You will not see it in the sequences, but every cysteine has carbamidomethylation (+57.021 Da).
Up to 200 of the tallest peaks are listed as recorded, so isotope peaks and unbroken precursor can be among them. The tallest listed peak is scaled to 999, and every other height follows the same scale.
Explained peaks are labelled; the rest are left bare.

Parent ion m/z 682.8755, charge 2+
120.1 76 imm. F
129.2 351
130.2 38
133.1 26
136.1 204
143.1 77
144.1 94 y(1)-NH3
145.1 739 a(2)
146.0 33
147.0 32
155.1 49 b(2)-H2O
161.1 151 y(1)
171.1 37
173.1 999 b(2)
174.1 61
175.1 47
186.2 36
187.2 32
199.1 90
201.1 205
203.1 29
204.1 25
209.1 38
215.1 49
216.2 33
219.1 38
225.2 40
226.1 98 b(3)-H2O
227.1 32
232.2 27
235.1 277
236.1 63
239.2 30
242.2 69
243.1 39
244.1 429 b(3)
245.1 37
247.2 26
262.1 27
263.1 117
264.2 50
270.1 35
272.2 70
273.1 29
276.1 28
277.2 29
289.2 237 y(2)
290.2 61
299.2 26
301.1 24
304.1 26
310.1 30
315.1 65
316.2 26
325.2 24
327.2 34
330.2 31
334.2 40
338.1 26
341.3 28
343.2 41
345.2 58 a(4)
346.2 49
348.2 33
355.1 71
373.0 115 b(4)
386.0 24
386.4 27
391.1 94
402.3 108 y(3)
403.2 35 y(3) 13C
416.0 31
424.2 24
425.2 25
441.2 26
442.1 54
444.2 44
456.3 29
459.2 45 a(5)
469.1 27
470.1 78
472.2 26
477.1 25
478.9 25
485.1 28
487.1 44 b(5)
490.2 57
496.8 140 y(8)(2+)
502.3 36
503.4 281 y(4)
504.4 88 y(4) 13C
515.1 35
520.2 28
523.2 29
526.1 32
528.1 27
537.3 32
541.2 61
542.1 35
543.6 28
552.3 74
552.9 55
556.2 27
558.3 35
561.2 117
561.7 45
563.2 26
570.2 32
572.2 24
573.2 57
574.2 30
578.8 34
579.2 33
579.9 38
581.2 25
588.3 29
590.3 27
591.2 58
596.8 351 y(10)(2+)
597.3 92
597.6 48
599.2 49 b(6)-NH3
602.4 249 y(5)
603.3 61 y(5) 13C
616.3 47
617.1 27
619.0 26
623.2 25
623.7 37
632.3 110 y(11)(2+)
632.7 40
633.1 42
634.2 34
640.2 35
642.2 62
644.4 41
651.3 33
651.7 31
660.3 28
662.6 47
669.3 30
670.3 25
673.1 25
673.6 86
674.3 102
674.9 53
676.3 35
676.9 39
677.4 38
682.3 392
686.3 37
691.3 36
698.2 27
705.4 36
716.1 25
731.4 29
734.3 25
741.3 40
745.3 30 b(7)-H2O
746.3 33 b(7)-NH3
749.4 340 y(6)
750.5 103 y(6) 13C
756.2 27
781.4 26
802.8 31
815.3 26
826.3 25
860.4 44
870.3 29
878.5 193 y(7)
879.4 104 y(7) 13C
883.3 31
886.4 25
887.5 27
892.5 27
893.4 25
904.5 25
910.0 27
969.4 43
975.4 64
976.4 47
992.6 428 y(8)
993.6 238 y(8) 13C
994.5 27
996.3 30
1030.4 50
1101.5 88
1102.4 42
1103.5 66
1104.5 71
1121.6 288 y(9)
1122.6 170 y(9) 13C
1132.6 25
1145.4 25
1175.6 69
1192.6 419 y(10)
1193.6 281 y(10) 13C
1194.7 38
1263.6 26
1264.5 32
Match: TAAENEFVTLKK[+14.0157], probability 55%; TAAENEFVTLK[+14.0157]K, probability 35%

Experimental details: The origin of the sample is Homo sapiens. Cleavage enzyme: trypsin. Fragment tolerance: 0.5 m/z.